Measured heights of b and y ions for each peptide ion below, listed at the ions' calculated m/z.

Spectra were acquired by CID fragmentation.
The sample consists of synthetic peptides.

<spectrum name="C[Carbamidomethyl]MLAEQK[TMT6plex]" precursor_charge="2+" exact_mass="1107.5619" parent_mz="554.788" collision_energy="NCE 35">
<peak_mz>704.4140 633.3769 504.3343 405.1625 376.2757 817.4981 476.1996 605.2422 292.0784 733.3008 409.2527 474.7729 352.7107</peak_mz>
<rel>100 95 88 77 67 61 42 37 35 23 13 6 2</rel>
<assignment>"y4" "y3" "y2" "b3" "y1" "y5" "b4" "b5" "b2" "b6" "y5^2" "y6^2" "y4^2"</assignment>
</spectrum>

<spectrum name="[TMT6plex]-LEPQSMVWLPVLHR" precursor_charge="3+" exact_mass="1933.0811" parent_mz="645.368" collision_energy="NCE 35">
<peak_mz>621.3831 920.5465 1014.5491 734.4672 915.4807 784.4402 880.4919 311.1952 472.2969 697.4082 425.2619 510.3111 1019.6149 1200.6284 367.7372 312.1779 524.3303 575.8313 619.3474 731.9030 1313.7125 343.2543</peak_mz>
<rel>100 31 31 18 17 11 9 8 8 6 5 5 5 5 4 3 3 3 3 3 3 2</rel>
<assignment>"y5" "y7" "b7" "y6" "b6" "b5" "b13^2" "y5^2" "b2" "b4" "y3" "y8^2" "y8" "b8" "y6^2" "y2" "y4" "y9^2" "y10^2" "y12^2" "b9" "b1"</assignment>
</spectrum>

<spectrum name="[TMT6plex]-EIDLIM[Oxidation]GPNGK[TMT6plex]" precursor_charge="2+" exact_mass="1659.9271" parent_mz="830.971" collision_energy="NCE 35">
<peak_mz>587.3238 701.4144 813.4919 700.4079 1074.6179 961.5338 644.3929 848.4498 359.2128 960.5273 472.2969 1189.6448 376.2757 433.2972 1017.5488 1302.7289 1285.6660 1228.6445</peak_mz>
<rel>100 64 54 38 38 24 22 22 18 18 12 12 10 10 8 6 4 2</rel>
<assignment>"b3" "y5" "b5" "b4" "y8" "y7" "y4" "y6" "b1" "b6" "b2" "y9" "y1" "y2" "b7" "y10" "b10" "b9"</assignment>
</spectrum>

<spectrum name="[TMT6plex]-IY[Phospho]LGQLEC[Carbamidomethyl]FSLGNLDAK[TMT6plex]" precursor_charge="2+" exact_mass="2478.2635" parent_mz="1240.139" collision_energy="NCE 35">
<peak_mz>447.3128 846.4882 1046.6044 1126.5747 1353.7034 1193.6727 1482.7460 997.5321 884.4481 959.5723 1595.8301 1433.6737 1780.9102 562.3398 586.2839 699.3680 1286.6053 789.4668 1690.8113 1917.9384 376.2757 675.4238 1893.9941 756.3895 1804.8542 1069.0155 1633.7898 1520.7058 1723.8887 862.4479 947.5007 798.4186 890.9587</peak_mz>
<rel>100 73 73 72 63 47 44 41 38 37 34 33 30 22 21 21 18 17 16 16 15 15 15 14 14 7 6 4 4 2 2 1 1</rel>
<assignment>"y2" "y6" "y8" "b7" "y10" "y9" "y11" "b6" "b5" "y7" "y12" "b9" "y14" "y3" "b2" "b3" "b8" "y5" "b12" "b14" "y1" "y4" "y15" "b4" "b13" "y16^2" "b11" "b10" "y13" "y13^2" "y15^2" "y12^2" "y14^2"</assignment>
</spectrum>